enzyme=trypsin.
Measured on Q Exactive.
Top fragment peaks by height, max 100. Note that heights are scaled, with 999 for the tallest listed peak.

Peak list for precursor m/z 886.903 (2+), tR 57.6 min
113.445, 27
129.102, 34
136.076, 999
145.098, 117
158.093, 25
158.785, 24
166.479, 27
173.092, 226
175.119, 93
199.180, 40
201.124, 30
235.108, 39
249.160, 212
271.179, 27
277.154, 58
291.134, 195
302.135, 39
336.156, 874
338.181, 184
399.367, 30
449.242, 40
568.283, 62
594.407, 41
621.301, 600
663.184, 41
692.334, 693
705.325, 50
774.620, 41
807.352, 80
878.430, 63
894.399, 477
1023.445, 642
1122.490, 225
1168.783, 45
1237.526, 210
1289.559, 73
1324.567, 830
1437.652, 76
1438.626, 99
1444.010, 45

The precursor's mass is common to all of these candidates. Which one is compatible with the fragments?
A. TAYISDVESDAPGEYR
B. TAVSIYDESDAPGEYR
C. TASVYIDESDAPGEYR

A.

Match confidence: 0.99
Identified fragments:
y1	175.119
y2	338.181
y5	621.301
y6	692.334
y7	807.352
y8	894.399
y9	1023.445
y10	1122.490
y11	1237.526
y12	1324.567
y13	1437.652
b2	173.092
b3	336.156
b4	449.242
y1-NH3	158.093
a2	145.098
IS internal	201.124
AY internal	235.108
YI-CO internal	249.160
YI internal	277.154
SDV internal	302.135
imm Y	136.076